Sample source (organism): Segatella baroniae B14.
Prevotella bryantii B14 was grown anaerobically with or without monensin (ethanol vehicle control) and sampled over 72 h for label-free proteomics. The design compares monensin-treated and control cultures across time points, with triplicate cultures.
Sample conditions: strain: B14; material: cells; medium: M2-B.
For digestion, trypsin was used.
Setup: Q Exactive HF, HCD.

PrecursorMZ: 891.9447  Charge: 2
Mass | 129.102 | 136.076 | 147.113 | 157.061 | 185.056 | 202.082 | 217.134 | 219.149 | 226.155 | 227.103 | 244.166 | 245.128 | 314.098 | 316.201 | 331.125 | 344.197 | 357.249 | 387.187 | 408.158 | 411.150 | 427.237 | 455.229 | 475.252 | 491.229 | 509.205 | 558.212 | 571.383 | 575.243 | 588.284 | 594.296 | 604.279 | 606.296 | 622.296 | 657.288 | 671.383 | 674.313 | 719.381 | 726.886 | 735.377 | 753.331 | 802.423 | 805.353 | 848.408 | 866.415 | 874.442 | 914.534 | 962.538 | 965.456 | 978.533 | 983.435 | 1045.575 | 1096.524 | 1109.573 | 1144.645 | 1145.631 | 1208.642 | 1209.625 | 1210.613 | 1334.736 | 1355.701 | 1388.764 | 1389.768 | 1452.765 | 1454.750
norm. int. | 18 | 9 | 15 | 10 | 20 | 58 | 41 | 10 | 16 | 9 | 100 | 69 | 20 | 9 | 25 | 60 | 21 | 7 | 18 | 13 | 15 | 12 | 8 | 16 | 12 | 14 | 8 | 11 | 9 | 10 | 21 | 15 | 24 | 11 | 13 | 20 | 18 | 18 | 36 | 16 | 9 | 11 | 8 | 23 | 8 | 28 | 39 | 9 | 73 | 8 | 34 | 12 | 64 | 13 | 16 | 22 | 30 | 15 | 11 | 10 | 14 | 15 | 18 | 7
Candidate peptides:
- SNEPFVMPYM[+15.9949]TIIPK: 0.95
Modifications: oxidation on M10 | Monoisotopic mass: 1781.8732 Da | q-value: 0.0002 | Protein: Uncharacterized protein (PBR_1730, D8DW09) | Protein positions: 399-413 | Neutral mass: 1781.875 Da | Stretches of unproven order: S1-N2, P8-M10, T11-I12
Peak labels: 147.113 (y1 +K), 244.166 (y2 +P), 357.249 (y3 +I), 571.383 (y5 +TI), 978.533 (y8 +PYM[+15.9949]), 1109.573 (y9 +M), 1208.642 (y10 +V), 1355.701 (y11 +F), 1452.765 (y12 +P), 726.886 (y12++), 202.082 (b2 +SN), 331.125 (b3 +E), 575.243 (b5 +PF), 674.313 (b6 +V), 805.353 (b7 +M), 129.102 (y1-H2O), 226.155 (y2-H2O), 914.534 (y8-CH4SO), 1045.575 (y9-CH4SO), 1144.645 (y10-CH4SO), 1388.764 (y12-CH4SO), 185.056 (b2-NH3), 314.098 (b3-NH3), 411.150 (b4-NH3), 657.288 (b6-NH3), 217.134 (int(PF-CO)), 227.103 (int(EP)), 245.128 (int(PF)), 344.197 (int(PFV)), 408.158 (int(PYM[+15.9949])), 491.229 (int(VMPY)), 509.205 (int(PYM[+15.9949]T)), 735.377 (int(PYM[+15.9949]TII)), 136.076 (imm. Y), 1389.768 (y12-CH4SO M+1)